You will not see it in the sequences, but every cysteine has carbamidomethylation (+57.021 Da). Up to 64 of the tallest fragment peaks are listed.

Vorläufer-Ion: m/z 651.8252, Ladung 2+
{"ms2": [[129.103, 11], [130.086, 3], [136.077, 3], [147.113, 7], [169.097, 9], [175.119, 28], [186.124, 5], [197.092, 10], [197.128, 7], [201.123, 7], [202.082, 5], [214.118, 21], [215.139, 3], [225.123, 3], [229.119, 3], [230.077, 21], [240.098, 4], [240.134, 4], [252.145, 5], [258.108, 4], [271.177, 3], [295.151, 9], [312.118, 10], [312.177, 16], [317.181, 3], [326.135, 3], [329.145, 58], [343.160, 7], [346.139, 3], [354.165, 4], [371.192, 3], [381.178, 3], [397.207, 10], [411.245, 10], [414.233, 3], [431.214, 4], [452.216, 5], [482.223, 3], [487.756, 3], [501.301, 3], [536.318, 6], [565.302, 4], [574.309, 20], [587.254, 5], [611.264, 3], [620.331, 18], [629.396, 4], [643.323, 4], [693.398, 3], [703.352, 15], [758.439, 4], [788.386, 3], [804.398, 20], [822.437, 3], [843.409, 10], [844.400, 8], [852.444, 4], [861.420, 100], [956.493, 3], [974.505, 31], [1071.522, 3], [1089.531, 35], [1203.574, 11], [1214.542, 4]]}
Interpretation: VNDLGTEYVHR (prob. 0.99)
PTMs: none | Formula: C56H87N17O19 | Theoretical neutral mass: 1301.6364 Da | Precursor error: -0.4 ppm | Explained intensity: 74% | Bonds covered: 10 of 10 | From protein: Glutaminase kidney isoform, mitochondrial (GLS, O94925) | Species: Homo sapiens | Precursor neutral mass: 1301.636 Da | Order not shown by the fragments: none
Assignments: 175.119: y1 | 312.177: y2 | 411.245: y3 | 574.309: y4 | 703.352: y5 | 804.398: y6 | 861.420: y7 | 431.214: y7^2 | 974.505: y8 | 487.756: y8^2 | 1089.531: y9 | 1203.574: y10 | 214.118: b2 | 329.145: b3 | 295.151: y2-NH3 | 843.409: y7-H2O | 844.400: y7-NH3 | 956.493: y8-H2O | 1071.522: y9-H2O | 197.092: b2-NH3 | 312.118: b3-NH3 | 482.223: b5-NH3 | 186.124: a2 | 201.123: internal DL-CO | 202.082: internal ND-CO | 229.119: internal DL | 230.077: internal ND | 343.160: internal NDL | 136.077: imm Y

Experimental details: The material is from Homo sapiens. Sample conditions: clinical group: histologically normal; time: fetal; material: gut; extract: basic reversed-phase peptide fractionation; method: basic reversed-phase fractionation, LTQ Orbitrap Elite; fraction: 16. For these spectra the fragmentation method was HCD.